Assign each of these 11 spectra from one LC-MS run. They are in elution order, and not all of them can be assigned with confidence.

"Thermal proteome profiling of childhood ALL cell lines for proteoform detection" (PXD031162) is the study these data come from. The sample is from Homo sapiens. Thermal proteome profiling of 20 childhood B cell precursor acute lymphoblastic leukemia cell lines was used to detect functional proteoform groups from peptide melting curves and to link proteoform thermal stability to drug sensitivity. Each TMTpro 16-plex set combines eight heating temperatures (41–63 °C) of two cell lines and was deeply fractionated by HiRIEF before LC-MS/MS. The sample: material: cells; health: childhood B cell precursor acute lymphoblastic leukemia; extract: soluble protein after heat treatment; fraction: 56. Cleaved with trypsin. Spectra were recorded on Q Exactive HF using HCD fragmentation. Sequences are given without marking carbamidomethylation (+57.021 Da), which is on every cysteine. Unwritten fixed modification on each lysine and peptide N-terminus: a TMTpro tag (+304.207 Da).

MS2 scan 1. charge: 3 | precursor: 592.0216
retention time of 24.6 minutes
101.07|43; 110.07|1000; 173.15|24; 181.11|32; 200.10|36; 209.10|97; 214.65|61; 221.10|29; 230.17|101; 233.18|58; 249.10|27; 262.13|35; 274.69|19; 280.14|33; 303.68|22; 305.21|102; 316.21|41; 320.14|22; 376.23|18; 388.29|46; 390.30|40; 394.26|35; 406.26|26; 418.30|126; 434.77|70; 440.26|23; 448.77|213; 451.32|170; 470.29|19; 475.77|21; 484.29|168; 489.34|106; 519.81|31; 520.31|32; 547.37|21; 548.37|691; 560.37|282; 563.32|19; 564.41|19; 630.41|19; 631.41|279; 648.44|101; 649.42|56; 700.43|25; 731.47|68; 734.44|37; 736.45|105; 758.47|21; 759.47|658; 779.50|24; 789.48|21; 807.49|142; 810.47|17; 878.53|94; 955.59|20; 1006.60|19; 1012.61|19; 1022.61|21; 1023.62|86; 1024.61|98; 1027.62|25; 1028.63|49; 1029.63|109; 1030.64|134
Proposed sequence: IAAAQHAASTPK
How sure: very high
Mods: only the fixed ones; Intensity explained: 76%; Protein match: Talin-1 (TLN1, Q9Y490)
Marked peaks:
101.07|43 (Imm-Q); 110.07|1000 (Imm-H); 173.15|24 (?); 181.11|32 (int(HA-CO)); 200.10|36 (int(AQ)); 209.10|97 (int(HA)); 214.65|61 (?); 221.10|29 (?); 230.17|101 (?); 233.18|58 (?); 249.10|27 (?); 262.13|35 (?); 274.69|19 (y2++); 280.14|33 (int(HAA)); 303.68|22 (?); 305.21|102 (tag ion); 316.21|41 (y3-H2O++); 320.14|22 (?); 376.23|18 (?); 388.29|46 (?); 390.30|40 (a1); 394.26|35 (?); 406.26|26 (?); 418.30|126 (b1); 434.77|70 (?); 440.26|23 (b6-NH3++); 448.77|213 (b6++); 451.32|170 (y1); 470.29|19 (?); 475.77|21 (b7-NH3++); 484.29|168 (b7++); 489.34|106 (b2); 519.81|31 (b8++); 520.31|32 (b8++ iso1); 547.37|21 (?); 548.37|691 (y2); 560.37|282 (b3); 563.32|19 (b9++); 564.41|19 (?); 630.41|19 (?); 631.41|279 (b4); 648.44|101 (?); 649.42|56 (y3); 700.43|25 (?); 731.47|68 (a5); 734.44|37 (?); 736.45|105 (y4); 758.47|21 (?); 759.47|658 (b5); 779.50|24 (?); 789.48|21 (y5-H2O); 807.49|142 (y5); 810.47|17 (?); 878.53|94 (y6); 955.59|20 (?); 1006.60|19 (?); 1012.61|19 (?); 1022.61|21 (?); 1023.62|86 (?); 1024.61|98 (?); 1027.62|25 (?); 1028.63|49 (?); 1029.63|109 (?); 1030.64|134 (?)

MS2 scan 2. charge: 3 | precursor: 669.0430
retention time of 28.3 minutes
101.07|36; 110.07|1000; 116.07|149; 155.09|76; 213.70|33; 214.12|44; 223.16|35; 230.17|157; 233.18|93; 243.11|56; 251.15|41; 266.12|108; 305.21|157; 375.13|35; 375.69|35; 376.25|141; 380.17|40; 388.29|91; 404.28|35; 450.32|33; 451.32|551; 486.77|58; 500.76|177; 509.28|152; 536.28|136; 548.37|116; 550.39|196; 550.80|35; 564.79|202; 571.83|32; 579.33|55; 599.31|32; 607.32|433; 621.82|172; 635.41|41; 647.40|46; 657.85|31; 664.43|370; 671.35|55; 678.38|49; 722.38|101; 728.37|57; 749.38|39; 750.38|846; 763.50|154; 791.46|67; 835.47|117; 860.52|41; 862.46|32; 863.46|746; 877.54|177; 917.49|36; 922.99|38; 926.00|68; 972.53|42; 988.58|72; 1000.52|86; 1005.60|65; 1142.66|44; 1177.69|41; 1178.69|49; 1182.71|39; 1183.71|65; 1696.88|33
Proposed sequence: ACAE(me)LHQNVNVK
How sure: high
Mods: methylation on E4; Intensity explained: 79%; Protein match: Vacuolar protein sorting-associated protein 35 (VPS35, Q96QK1)
Marked peaks:
101.07|36 (Imm-Q); 110.07|1000 (Imm-H); 116.07|149 (?); 155.09|76 (?); 213.70|33 (?); 214.12|44 (int(NV)); 223.16|35 (int(LH-CO)); 230.17|157 (?); 233.18|93 (?); 243.11|56 (int(QN)); 251.15|41 (int(LH)); 266.12|108 (int(HQ)); 305.21|157 (tag ion); 375.13|35 (int(CAE(me))); 375.69|35 (?); 376.25|141 (b1); 380.17|40 (int(HQN)); 388.29|91 (?); 404.28|35 (?); 450.32|33 (?); 451.32|551 (y1); 486.77|58 (?); 500.76|177 (b6++); 509.28|152 (?); 536.28|136 (b2); 548.37|116 (?); 550.39|196 (y2); 550.80|35 (?); 564.79|202 (b7++); 571.83|32 (y7++); 579.33|55 (a3); 599.31|32 (?); 607.32|433 (b3); 621.82|172 (b8++); 635.41|41 (?); 647.40|46 (y3-NH3); 657.85|31 (?); 664.43|370 (y3); 671.35|55 (b9++); 678.38|49 (?); 722.38|101 (a4); 728.37|57 (b10++); 749.38|39 (?); 750.38|846 (b4); 763.50|154 (y4); 791.46|67 (?); 835.47|117 (a5); 860.52|41 (y5-NH3); 862.46|32 (?); 863.46|746 (b5); 877.54|177 (y5); 917.49|36 (?); 922.99|38 (?); 926.00|68 (?); 972.53|42 (a6); 988.58|72 (y6-NH3); 1000.52|86 (b6); 1005.60|65 (y6); 1142.66|44 (y7); 1177.69|41 (?); 1178.69|49 (?); 1182.71|39 (?); 1183.71|65 (?); 1696.88|33 (?)

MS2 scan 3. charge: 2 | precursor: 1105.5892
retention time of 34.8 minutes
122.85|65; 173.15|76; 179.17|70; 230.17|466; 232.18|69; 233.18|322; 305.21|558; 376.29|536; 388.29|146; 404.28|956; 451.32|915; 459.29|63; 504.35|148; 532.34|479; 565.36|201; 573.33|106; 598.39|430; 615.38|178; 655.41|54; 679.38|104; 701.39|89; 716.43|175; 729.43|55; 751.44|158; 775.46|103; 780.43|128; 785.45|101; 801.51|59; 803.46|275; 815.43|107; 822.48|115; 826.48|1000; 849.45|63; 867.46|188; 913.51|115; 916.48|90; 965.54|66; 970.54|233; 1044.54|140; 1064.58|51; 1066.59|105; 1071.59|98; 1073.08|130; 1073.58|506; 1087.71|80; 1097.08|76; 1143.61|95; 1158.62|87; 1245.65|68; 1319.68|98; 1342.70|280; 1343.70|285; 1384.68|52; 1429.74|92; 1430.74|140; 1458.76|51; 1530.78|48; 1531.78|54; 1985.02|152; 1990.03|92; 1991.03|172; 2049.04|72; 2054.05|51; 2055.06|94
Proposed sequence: VQM(ox)TSPSSTGSPMFK with an M+1 precursor
How sure: high
Mods: oxidation on M3; Intensity explained: 69%; Protein match: Nuclear pore complex protein Nup153 (NUP153, P49790)
Marked peaks:
122.85|65 (?); 173.15|76 (?); 179.17|70 (?); 230.17|466 (?); 232.18|69 (?); 233.18|322 (?); 305.21|558 (tag ion); 376.29|536 (a1); 388.29|146 (?); 404.28|956 (b1); 451.32|915 (y1); 459.29|63 (?); 504.35|148 (a2); 532.34|479 (b2); 565.36|201 (?); 573.33|106 (?); 598.39|430 (y2); 615.38|178 (b3-CH4SO); 655.41|54 (?); 679.38|104 (b3); 701.39|89 (?); 716.43|175 (b4-CH4SO); 729.43|55 (y3); 751.44|158 (?); 775.46|103 (?); 780.43|128 (b4); 785.45|101 (?); 801.51|59 (?); 803.46|275 (b5-CH4SO); 815.43|107 (?); 822.48|115 (?); 826.48|1000 (y4); 849.45|63 (b5-H2O); 867.46|188 (b5); 913.51|115 (y5); 916.48|90 (?); 965.54|66 (?); 970.54|233 (y6); 1044.54|140 (?); 1064.58|51 (?); 1066.59|105 (?); 1071.59|98 (y7); 1073.08|130 (precursor-CH4SO++); 1073.58|506 (precursor-CH4SO++ iso1); 1087.71|80 (?); 1097.08|76 (?); 1143.61|95 (?); 1158.62|87 (y8); 1245.65|68 (y9); 1319.68|98 (b11-CH4SO); 1342.70|280 (y10); 1343.70|285 (y10 iso1); 1384.68|52 (?); 1429.74|92 (y11); 1430.74|140 (y11 iso1); 1458.76|51 (?); 1530.78|48 (y12); 1531.78|54 (y12 iso1); 1985.02|152 (?); 1990.03|92 (?); 1991.03|172 (?); 2049.04|72 (?); 2054.05|51 (?); 2055.06|94 (?)

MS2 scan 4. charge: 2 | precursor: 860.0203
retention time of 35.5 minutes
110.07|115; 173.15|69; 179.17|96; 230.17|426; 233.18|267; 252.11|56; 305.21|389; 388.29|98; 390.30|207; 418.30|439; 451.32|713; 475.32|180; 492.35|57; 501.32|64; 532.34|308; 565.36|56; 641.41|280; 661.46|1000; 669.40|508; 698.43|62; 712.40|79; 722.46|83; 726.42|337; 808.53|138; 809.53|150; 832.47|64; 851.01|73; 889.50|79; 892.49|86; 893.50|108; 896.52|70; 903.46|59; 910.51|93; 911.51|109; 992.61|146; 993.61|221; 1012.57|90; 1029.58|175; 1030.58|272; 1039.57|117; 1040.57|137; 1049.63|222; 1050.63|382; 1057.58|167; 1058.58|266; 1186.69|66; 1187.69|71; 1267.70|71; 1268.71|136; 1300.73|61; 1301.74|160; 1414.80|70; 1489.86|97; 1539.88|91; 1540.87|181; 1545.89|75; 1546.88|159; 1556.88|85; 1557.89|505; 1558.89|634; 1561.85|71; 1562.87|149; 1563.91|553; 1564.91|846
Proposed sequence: LGGHGPSFPLK with an M+1 precursor
How sure: very high
Mods: only the fixed ones; Intensity explained: 61%; Protein match: X-ray repair cross-complementing protein 5 (XRCC5, P13010)
Marked peaks:
110.07|115 (Imm-H); 173.15|69 (?); 179.17|96 (?); 230.17|426 (?); 233.18|267 (?); 252.11|56 (int(GGH)); 305.21|389 (tag ion); 388.29|98 (?); 390.30|207 (a1); 418.30|439 (b1); 451.32|713 (y1); 475.32|180 (b2); 492.35|57 (?); 501.32|64 (?); 532.34|308 (b3); 565.36|56 (?); 641.41|280 (a4); 661.46|1000 (y3); 669.40|508 (b4); 698.43|62 (a5); 712.40|79 (?); 722.46|83 (?); 726.42|337 (b5); 808.53|138 (y4); 809.53|150 (y4 iso1); 832.47|64 (?); 851.01|73 (precursor-NH3++); 889.50|79 (?); 892.49|86 (b7-H2O); 893.50|108 (b7-H2O iso1); 896.52|70 (?); 903.46|59 (?); 910.51|93 (b7); 911.51|109 (b7 iso1); 992.61|146 (y6); 993.61|221 (y6 iso1); 1012.57|90 (?); 1029.58|175 (a8); 1030.58|272 (a8 iso1); 1039.57|117 (b8-H2O); 1040.57|137 (b8-H2O iso1); 1049.63|222 (y7); 1050.63|382 (y7 iso1); 1057.58|167 (b8); 1058.58|266 (b8 iso1); 1186.69|66 (y8); 1187.69|71 (y8 iso1); 1267.70|71 (b10); 1268.71|136 (b10 iso1); 1300.73|61 (y10); 1301.74|160 (y10 iso1); 1414.80|70 (?); 1489.86|97 (?); 1539.88|91 (?); 1540.87|181 (?); 1545.89|75 (?); 1546.88|159 (?); 1556.88|85 (?); 1557.89|505 (?); 1558.89|634 (?); 1561.85|71 (?); 1562.87|149 (?); 1563.91|553 (?); 1564.91|846 (?)

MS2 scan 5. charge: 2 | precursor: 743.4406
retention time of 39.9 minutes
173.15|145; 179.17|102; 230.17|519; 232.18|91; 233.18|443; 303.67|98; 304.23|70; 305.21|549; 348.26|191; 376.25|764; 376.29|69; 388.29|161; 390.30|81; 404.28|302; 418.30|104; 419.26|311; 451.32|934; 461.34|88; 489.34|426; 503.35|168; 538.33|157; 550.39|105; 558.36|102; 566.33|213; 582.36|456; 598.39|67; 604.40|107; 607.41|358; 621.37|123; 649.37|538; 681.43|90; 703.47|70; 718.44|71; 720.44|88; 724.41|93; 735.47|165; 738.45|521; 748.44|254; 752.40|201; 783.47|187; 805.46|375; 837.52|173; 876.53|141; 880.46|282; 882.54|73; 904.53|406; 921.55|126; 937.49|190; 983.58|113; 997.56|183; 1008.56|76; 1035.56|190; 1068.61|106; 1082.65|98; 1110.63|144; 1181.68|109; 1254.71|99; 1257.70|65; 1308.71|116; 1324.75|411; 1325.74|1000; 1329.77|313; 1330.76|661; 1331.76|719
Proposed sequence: ALCVGVMK
How sure: very high
Mods: only the fixed ones; Intensity explained: 42%
Marked peaks:
173.15|145 (?); 179.17|102 (?); 230.17|519 (?); 232.18|91 (?); 233.18|443 (?); 303.67|98 (?); 304.23|70 (?); 305.21|549 (tag ion); 348.26|191 (a1); 376.25|764 (b1); 376.29|69 (?); 388.29|161 (?); 390.30|81 (?); 404.28|302 (?); 418.30|104 (?); 419.26|311 (?); 451.32|934 (y1); 461.34|88 (a2); 489.34|426 (b2); 503.35|168 (?); 538.33|157 (?); 550.39|105 (?); 558.36|102 (?); 566.33|213 (?); 582.36|456 (y2); 598.39|67 (?); 604.40|107 (?); 607.41|358 (?); 621.37|123 (a3); 649.37|538 (b3); 681.43|90 (y3); 703.47|70 (?); 718.44|71 (?); 720.44|88 (y4-H2O); 724.41|93 (?); 735.47|165 (?); 738.45|521 (y4); 748.44|254 (b4); 752.40|201 (?); 783.47|187 (?); 805.46|375 (b5); 837.52|173 (y5); 876.53|141 (a6); 880.46|282 (?); 882.54|73 (?); 904.53|406 (b6); 921.55|126 (?); 937.49|190 (?); 983.58|113 (?); 997.56|183 (y6); 1008.56|76 (?); 1035.56|190 (b7); 1068.61|106 (?); 1082.65|98 (?); 1110.63|144 (y7); 1181.68|109 (?); 1254.71|99 (?); 1257.70|65 (?); 1308.71|116 (?); 1324.75|411 (?); 1325.74|1000 (?); 1329.77|313 (?); 1330.76|661 (?); 1331.76|719 (?)

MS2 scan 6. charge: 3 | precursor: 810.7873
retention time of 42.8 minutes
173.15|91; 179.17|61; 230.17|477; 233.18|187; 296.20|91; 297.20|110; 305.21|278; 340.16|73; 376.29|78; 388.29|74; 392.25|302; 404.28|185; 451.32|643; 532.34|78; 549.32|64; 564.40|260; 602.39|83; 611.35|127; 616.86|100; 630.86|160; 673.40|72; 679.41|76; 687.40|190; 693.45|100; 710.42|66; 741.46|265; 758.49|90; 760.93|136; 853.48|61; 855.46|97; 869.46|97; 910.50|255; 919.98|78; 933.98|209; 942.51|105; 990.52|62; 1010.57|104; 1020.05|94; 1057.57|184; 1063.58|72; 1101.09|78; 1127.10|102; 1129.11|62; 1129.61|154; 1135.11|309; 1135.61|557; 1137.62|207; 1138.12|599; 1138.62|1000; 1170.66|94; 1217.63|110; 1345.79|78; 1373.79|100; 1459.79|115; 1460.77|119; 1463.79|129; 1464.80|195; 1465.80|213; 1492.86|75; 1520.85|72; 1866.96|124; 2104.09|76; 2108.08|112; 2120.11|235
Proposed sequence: SPLRPQNYLFGCELK
How sure: very high
Mods: only the fixed ones; Intensity explained: 38%; Protein match: Nucleophosmin (NPM1, P06748)
Marked peaks:
173.15|91 (?); 179.17|61 (?); 230.17|477 (?); 233.18|187 (?); 296.20|91 (?); 297.20|110 (?); 305.21|278 (tag ion); 340.16|73 (int(PQN)); 376.29|78 (?); 388.29|74 (?); 392.25|302 (b1); 404.28|185 (?); 451.32|643 (y1); 532.34|78 (?); 549.32|64 (b7++); 564.40|260 (y2); 602.39|83 (b3); 611.35|127 (?); 616.86|100 (?); 630.86|160 (b8++); 673.40|72 (?); 679.41|76 (?); 687.40|190 (b9++); 693.45|100 (y3); 710.42|66 (?); 741.46|265 (b4-NH3); 758.49|90 (b4); 760.93|136 (b10++); 853.48|61 (y4); 855.46|97 (?); 869.46|97 (b12++); 910.50|255 (y5); 919.98|78 (?); 933.98|209 (b13++); 942.51|105 (?); 990.52|62 (b14++); 1010.57|104 (?); 1020.05|94 (y14++); 1057.57|184 (y6); 1063.58|72 (?); 1101.09|78 (?); 1127.10|102 (?); 1129.11|62 (?); 1129.61|154 (?); 1135.11|309 (?); 1135.61|557 (?); 1137.62|207 (?); 1138.12|599 (?); 1138.62|1000 (?); 1170.66|94 (y7); 1217.63|110 (?); 1345.79|78 (a9); 1373.79|100 (b9); 1459.79|115 (?); 1460.77|119 (?); 1463.79|129 (?); 1464.80|195 (?); 1465.80|213 (?); 1492.86|75 (a10); 1520.85|72 (b10); 1866.96|124 (b13); 2104.09|76 (?); 2108.08|112 (?); 2120.11|235 (?)

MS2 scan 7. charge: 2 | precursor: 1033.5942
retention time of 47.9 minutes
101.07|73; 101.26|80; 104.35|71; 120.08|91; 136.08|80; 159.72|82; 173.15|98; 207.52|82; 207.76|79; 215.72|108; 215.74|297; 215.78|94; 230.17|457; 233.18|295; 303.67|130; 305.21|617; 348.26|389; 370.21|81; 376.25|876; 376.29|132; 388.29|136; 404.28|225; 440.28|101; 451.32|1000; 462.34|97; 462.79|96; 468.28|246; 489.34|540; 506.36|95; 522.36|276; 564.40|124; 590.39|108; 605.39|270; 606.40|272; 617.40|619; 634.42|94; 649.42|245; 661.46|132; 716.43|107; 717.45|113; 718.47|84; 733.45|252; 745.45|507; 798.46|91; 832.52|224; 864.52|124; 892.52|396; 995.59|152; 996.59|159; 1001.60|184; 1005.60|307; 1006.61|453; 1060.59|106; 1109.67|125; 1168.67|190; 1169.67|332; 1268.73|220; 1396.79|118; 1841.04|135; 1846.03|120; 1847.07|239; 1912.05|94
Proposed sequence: ALQQFLYVQM(ox)AK with an M+2 precursor
How sure: moderate
Not ruled out: ALQQFLYVQ(deam)M(ox)AK with an M+1 precursor (very low)
Protein match: Transcription elongation factor SPT6 (SUPT6H, Q7KZ85)
Marked peaks (best match):
101.07|73 (Imm-Q); 101.26|80 (?); 104.35|71 (?); 120.08|91 (Imm-F); 136.08|80 (Imm-Y); 159.72|82 (?); 173.15|98 (?); 207.52|82 (?); 207.76|79 (?); 215.72|108 (?); 215.74|297 (?); 215.78|94 (?); 230.17|457 (?); 233.18|295 (?); 303.67|130 (?); 305.21|617 (tag ion); 348.26|389 (a1); 370.21|81 (int(LQQ)); 376.25|876 (b1); 376.29|132 (?); 388.29|136 (?); 404.28|225 (?); 440.28|101 (?); 451.32|1000 (y1); 462.34|97 (?); 462.79|96 (?); 468.28|246 (?); 489.34|540 (b2); 506.36|95 (?); 522.36|276 (y2); 564.40|124 (?); 590.39|108 (?); 605.39|270 (y3-CH4SO); 606.40|272 (y3-CH4SO iso1); 617.40|619 (b3); 634.42|94 (?); 649.42|245 (?); 661.46|132 (?); 716.43|107 (?); 717.45|113 (a4); 718.47|84 (?); 733.45|252 (y4-CH4SO); 745.45|507 (b4); 798.46|91 (?); 832.52|224 (y5-CH4SO); 864.52|124 (a5); 892.52|396 (b5); 995.59|152 (y6-CH4SO); 996.59|159 (y6-CH4SO iso1); 1001.60|184 (?); 1005.60|307 (b6); 1006.61|453 (b6 iso1); 1060.59|106 (?); 1109.67|125 (?); 1168.67|190 (b7); 1169.67|332 (b7 iso1); 1268.73|220 (?); 1396.79|118 (?); 1841.04|135 (?); 1846.03|120 (?); 1847.07|239 (?); 1912.05|94 (?)

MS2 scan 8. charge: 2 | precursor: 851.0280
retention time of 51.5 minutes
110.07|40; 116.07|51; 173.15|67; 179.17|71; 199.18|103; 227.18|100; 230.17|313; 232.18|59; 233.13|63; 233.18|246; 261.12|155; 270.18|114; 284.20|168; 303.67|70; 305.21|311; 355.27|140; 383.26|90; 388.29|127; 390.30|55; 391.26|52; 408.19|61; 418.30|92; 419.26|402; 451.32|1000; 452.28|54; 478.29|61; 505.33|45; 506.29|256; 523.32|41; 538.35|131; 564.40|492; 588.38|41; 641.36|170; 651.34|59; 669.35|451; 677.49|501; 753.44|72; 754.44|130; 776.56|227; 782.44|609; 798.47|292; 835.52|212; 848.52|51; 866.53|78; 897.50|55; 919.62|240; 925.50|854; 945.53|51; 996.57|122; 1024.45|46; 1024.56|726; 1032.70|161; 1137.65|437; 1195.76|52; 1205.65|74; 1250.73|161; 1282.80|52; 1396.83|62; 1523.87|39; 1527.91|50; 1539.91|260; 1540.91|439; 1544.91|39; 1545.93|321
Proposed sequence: NSYLE(me)VLLK
How sure: high
Mods: methylation on E5; Intensity explained: 64%; Protein match: Protein disulfide-isomerase A6 (PDIA6, Q15084)
Marked peaks:
110.07|40 (?); 116.07|51 (?); 173.15|67 (?); 179.17|71 (?); 199.18|103 (int(LL-CO)); 227.18|100 (int(LL)); 230.17|313 (?); 232.18|59 (?); 233.13|63 (?); 233.18|246 (?); 261.12|155 (?); 270.18|114 (?); 284.20|168 (?); 303.67|70 (?); 305.21|311 (tag ion); 355.27|140 (?); 383.26|90 (?); 388.29|127 (?); 390.30|55 (?); 391.26|52 (a1); 408.19|61 (?); 418.30|92 (?); 419.26|402 (b1); 451.32|1000 (y1); 452.28|54 (?); 478.29|61 (a2); 505.33|45 (?); 506.29|256 (b2); 523.32|41 (?); 538.35|131 (?); 564.40|492 (y2); 588.38|41 (?); 641.36|170 (a3); 651.34|59 (b3-H2O); 669.35|451 (b3); 677.49|501 (y3); 753.44|72 (?); 754.44|130 (a4); 776.56|227 (y4); 782.44|609 (b4); 798.47|292 (?); 835.52|212 (?); 848.52|51 (?); 866.53|78 (?); 897.50|55 (a5); 919.62|240 (y5); 925.50|854 (b5); 945.53|51 (?); 996.57|122 (a6); 1024.45|46 (?); 1024.56|726 (b6); 1032.70|161 (y6); 1137.65|437 (b7); 1195.76|52 (y7); 1205.65|74 (?); 1250.73|161 (b8); 1282.80|52 (y8); 1396.83|62 (?); 1523.87|39 (?); 1527.91|50 (?); 1539.91|260 (?); 1540.91|439 (?); 1544.91|39 (?); 1545.93|321 (?)

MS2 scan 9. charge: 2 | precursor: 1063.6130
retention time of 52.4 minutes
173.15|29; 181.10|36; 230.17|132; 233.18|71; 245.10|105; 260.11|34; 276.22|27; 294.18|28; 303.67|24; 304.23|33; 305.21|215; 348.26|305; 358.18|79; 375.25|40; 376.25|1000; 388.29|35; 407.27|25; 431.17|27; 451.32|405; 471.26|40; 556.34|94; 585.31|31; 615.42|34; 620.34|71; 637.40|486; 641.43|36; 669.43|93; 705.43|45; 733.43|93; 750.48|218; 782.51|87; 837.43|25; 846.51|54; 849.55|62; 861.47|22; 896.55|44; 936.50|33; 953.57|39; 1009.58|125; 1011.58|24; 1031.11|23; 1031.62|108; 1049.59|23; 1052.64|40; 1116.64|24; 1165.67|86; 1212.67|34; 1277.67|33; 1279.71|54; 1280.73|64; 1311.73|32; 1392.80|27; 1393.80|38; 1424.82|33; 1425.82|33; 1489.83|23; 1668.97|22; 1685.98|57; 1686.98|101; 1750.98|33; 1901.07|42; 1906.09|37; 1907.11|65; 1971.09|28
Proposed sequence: APM(ox)ILNGVCVIWK with an M+1 precursor
How sure: very high
Mods: oxidation on M3; Intensity explained: 81%; Protein match: Core-binding factor subunit beta (CBFB, Q13951)
Marked peaks:
173.15|29 (?); 181.10|36 (?); 230.17|132 (?); 233.18|71 (?); 245.10|105 (int(PM(ox))); 260.11|34 (int(VC)); 276.22|27 (?); 294.18|28 (?); 303.67|24 (?); 304.23|33 (?); 305.21|215 (tag ion); 348.26|305 (a1); 358.18|79 (int(PM(ox)I)); 375.25|40 (?); 376.25|1000 (b1); 388.29|35 (?); 407.27|25 (?); 431.17|27 (int(NGVC)); 451.32|405 (y1); 471.26|40 (int(PM(ox)IL)); 556.34|94 (b3-CH4SO); 585.31|31 (int(PM(ox)ILN)); 615.42|34 (?); 620.34|71 (b3); 637.40|486 (y2); 641.43|36 (?); 669.43|93 (b4-CH4SO); 705.43|45 (a4); 733.43|93 (b4); 750.48|218 (y3); 782.51|87 (b5-CH4SO); 837.43|25 (?); 846.51|54 (b5); 849.55|62 (y4); 861.47|22 (?); 896.55|44 (b6-CH4SO); 936.50|33 (?); 953.57|39 (b7-CH4SO); 1009.58|125 (y5); 1011.58|24 (?); 1031.11|23 (precursor-CH4SO++); 1031.62|108 (precursor-CH4SO++ iso1); 1049.59|23 (?); 1052.64|40 (b8-CH4SO); 1116.64|24 (b8); 1165.67|86 (y7); 1212.67|34 (b9-CH4SO); 1277.67|33 (?); 1279.71|54 (y8); 1280.73|64 (?); 1311.73|32 (?); 1392.80|27 (y9); 1393.80|38 (y9 iso1); 1424.82|33 (b11-CH4SO); 1425.82|33 (b11-CH4SO iso1); 1489.83|23 (?); 1668.97|22 (?); 1685.98|57 (y12-CH4SO); 1686.98|101 (y12-CH4SO iso1); 1750.98|33 (?); 1901.07|42 (?); 1906.09|37 (?); 1907.11|65 (?); 1971.09|28 (?)

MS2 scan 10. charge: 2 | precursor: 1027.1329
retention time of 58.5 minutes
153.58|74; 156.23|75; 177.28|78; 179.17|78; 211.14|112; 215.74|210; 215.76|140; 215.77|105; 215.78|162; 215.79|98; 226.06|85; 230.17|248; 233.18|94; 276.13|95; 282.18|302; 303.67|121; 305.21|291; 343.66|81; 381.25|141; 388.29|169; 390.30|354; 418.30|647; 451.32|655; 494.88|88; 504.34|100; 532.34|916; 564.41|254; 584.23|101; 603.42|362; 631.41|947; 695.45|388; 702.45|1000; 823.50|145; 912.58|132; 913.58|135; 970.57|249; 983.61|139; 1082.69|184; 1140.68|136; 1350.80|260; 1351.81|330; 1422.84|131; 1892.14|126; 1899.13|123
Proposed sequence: LNVAPLAVFQMLK with an M+1 precursor
How sure: very high
Mods: only the fixed ones; Intensity explained: 78%
Marked peaks:
153.58|74 (?); 156.23|75 (?); 177.28|78 (?); 179.17|78 (?); 211.14|112 (int(PL)); 215.74|210 (?); 215.76|140 (?); 215.77|105 (?); 215.78|162 (?); 215.79|98 (?); 226.06|85 (?); 230.17|248 (?); 233.18|94 (?); 276.13|95 (int(FQ)); 282.18|302 (int(APL)); 303.67|121 (?); 305.21|291 (tag ion); 343.66|81 (?); 381.25|141 (int(VAPL)); 388.29|169 (?); 390.30|354 (a1); 418.30|647 (b1); 451.32|655 (y1); 494.88|88 (?); 504.34|100 (a2); 532.34|916 (b2); 564.41|254 (y2); 584.23|101 (?); 603.42|362 (a3); 631.41|947 (b3); 695.45|388 (y3); 702.45|1000 (b4); 823.50|145 (y4); 912.58|132 (b6); 913.58|135 (b6 iso1); 970.57|249 (y5); 983.61|139 (b7); 1082.69|184 (b8); 1140.68|136 (y7); 1350.80|260 (y9); 1351.81|330 (y9 iso1); 1422.84|131 (?); 1892.14|126 (?); 1899.13|123 (?)

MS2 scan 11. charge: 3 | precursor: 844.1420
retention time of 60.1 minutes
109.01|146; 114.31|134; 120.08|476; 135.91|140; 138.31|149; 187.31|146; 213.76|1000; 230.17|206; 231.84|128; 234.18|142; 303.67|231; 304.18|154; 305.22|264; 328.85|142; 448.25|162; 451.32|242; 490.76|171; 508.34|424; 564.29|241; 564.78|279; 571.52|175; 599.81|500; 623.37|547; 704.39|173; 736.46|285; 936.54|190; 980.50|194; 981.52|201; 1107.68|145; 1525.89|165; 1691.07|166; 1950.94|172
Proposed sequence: GPGTSFEFALAIVEALN(deam)GK
How sure: high
Mods: deamidation on N17; Intensity explained: 35%; Protein match: Parkinson disease protein 7 (PARK7, Q99497)
Marked peaks:
109.01|146 (?); 114.31|134 (?); 120.08|476 (Imm-F); 135.91|140 (?); 138.31|149 (?); 187.31|146 (?); 213.76|1000 (?); 230.17|206 (?); 231.84|128 (?); 234.18|142 (?); 303.67|231 (?); 304.18|154 (?); 305.22|264 (tag ion); 328.85|142 (?); 448.25|162 (?); 451.32|242 (y1); 490.76|171 (?); 508.34|424 (y2); 564.29|241 (?); 564.78|279 (?); 571.52|175 (?); 599.81|500 (?); 623.37|547 (y3); 704.39|173 (b5); 736.46|285 (y4); 936.54|190 (y6); 980.50|194 (b7); 981.52|201 (?); 1107.68|145 (?); 1525.89|165 (?); 1691.07|166 (?); 1950.94|172 (?)